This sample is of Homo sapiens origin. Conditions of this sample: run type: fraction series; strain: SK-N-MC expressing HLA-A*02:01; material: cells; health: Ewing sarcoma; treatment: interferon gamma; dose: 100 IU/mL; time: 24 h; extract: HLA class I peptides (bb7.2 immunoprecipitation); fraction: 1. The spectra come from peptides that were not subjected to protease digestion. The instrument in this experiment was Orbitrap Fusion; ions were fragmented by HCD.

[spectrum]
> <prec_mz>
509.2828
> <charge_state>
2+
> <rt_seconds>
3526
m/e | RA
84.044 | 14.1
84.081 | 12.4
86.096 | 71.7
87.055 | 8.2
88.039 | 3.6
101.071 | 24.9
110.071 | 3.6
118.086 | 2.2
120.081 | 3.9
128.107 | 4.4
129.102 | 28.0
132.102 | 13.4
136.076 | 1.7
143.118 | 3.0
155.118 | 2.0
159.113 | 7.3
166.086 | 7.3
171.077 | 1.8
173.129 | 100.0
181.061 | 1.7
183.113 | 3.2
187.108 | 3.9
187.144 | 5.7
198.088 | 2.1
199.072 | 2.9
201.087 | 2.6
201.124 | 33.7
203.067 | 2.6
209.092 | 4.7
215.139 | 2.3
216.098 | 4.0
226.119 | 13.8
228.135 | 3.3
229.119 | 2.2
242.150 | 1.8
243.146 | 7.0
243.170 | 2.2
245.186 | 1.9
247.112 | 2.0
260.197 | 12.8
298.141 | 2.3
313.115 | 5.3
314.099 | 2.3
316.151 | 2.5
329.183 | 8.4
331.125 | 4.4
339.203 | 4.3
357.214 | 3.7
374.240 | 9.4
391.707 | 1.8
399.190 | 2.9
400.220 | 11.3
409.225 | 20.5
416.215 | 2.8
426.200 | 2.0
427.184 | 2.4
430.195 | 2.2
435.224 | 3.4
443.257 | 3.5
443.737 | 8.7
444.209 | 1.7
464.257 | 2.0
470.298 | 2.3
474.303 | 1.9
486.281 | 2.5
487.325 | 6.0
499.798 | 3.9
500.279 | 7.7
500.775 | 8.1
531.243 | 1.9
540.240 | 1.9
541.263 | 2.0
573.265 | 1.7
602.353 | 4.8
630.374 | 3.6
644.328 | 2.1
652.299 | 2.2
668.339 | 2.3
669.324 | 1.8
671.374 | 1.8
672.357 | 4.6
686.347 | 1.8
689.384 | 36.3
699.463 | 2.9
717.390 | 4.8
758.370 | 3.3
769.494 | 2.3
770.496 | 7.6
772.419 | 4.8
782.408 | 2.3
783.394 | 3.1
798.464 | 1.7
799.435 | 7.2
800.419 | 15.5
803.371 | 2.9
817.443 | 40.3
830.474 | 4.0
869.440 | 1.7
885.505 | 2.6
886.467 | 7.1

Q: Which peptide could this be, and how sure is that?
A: SLQSDLNKL (prob. 99%)

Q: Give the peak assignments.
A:
a2	173.129
imm(L/I)	86.096
y7	817.443
y6	689.384
b2	201.124
imm(Q)	101.071
y7++	409.225
y7-NH3	800.419
imm(Q-NH3)	84.044
y1	132.102
y2	260.197
imm(K-NH3)	84.081
y7-H2O++	400.220
y3	374.240
b8++	443.737
b3	329.183
imm(N)	87.055
p-NH3++	500.775
p-H2O++	500.279
y7-H2O	799.435
b8	886.467
internal NK	243.146
y4	487.325
internal QSD-H2O	313.115
y5	602.353
y6-NH3	672.357
internal QSD	331.125
internal QS	216.098
y3-NH3	357.214
imm(D)	88.039
b8-NH3++	435.224
internal LN	228.135
b7	758.370
b2-H2O	183.113
b4-NH3	399.190
b4	416.215
internal SD	203.067
internal SDL	316.151
y4-NH3	470.298
internal SDL-H2O	298.141
internal DL	229.119
internal SDLN	430.195
y2-NH3	243.170
b6	644.328
internal QS-H2O	198.088
b5	531.243
y6-H2O	671.374
internal LQ	242.150
b8-NH3	869.440
internal LQSD	444.209

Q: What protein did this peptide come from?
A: Paxillin (PXN, P49023), residues 340 to 348.

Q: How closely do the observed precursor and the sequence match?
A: A theoretical m/z of 509.2824 puts the error at +0.8 ppm.

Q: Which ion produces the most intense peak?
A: The ion a2 accounts for m/z 173.129: the first 2 residues (SL), charge 1+, minus CO.